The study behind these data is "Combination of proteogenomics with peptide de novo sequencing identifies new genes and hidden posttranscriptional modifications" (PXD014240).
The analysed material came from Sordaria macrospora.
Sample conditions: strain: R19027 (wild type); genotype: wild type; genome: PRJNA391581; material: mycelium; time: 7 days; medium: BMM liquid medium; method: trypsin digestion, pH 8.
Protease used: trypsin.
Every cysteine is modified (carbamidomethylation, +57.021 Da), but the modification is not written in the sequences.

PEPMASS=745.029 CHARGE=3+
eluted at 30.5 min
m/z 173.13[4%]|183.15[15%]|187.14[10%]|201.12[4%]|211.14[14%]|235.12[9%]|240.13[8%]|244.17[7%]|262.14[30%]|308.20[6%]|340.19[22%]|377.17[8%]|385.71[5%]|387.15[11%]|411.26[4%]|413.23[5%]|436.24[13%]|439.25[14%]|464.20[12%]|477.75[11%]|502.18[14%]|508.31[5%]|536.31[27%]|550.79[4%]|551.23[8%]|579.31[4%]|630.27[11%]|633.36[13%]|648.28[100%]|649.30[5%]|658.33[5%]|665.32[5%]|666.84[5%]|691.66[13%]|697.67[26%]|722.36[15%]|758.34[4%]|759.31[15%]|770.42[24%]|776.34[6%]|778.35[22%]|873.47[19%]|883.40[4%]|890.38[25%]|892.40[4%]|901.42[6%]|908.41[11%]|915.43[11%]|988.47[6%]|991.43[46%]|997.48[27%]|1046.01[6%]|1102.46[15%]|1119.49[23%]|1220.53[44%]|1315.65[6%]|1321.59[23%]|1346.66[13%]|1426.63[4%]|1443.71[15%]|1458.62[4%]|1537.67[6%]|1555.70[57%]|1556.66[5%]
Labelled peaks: 262.14 (y(2)), 377.17 (y(3)), 464.20 (y(4)), 551.23 (y(5)), 648.28 (y(6)), 776.34 (y(7)), 890.38 (y(8)), 991.43 (y(9)), 1119.49 (y(10)), 1220.53 (y(11)), 1321.59 (y(12)), 1555.70 (y(14)), 778.35 (y(14)++), 892.40 (y(16)++), 997.48 (y(18)++), 665.32 (y(18)+++), 1046.01 (y(19)++), 697.67 (y(19)+++), 240.13 (b(3)), 579.31 (b(6)), 630.27 (y(6)-H2O), 758.34 (y(7)-H2O), 759.31 (y(7)-NH3), 1102.46 (y(10)-NH3), 1537.67 (y(14)-H2O), 883.40 (y(16)-H2O++), 988.47 (y(18)-H2O++), 183.15 (internal-PL-CO), 211.14 (internal-PL), 235.12 (internal-PH), 308.20 (internal-PPL), 340.19 (internal-PLE), 387.15 (internal-PSSD), 439.25 (internal-PLEV), 502.18 (internal-PSSDD), 536.31 (internal-PPLEV), 633.36 (internal-PPLEVP)
Interpretation: AAPPLEVPHTTQTNQPSSDDK 0.99
Calculated monoisotopic mass: 2232.0659 Da | Share of listed intensity explained: 75% | Taxon: Sordaria macrospora | Residues the ladder does not order: P4-L5, P8-H9, D20-K21